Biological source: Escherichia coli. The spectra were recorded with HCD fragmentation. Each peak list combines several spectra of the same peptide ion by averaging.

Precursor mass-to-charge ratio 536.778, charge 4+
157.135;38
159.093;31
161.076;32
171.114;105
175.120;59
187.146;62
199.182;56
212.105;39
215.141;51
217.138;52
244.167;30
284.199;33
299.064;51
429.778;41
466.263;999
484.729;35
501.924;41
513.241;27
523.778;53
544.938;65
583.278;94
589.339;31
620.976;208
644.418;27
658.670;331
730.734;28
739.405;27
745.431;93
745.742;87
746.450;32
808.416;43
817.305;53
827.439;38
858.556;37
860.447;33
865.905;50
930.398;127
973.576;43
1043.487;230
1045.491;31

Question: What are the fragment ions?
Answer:
175.120,y1
589.339,y5
745.431,y6
466.263,y7++
523.778,y8++
501.924,y11+++
544.938,y12+++
583.278,y13+++
620.976,y14+++
658.670,y15+++
171.114,b2
284.199,b3
827.439,b7
865.905,y13-NH3++
187.146,int(LT-CO)
215.141,int(LT)
159.093,immonium W

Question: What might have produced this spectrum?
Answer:
* GLLLDEWRDDWRELTAR: secure

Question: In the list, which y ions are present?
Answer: y1, y5, y6, y7, y8, y11, y12, y13, y14 and y15.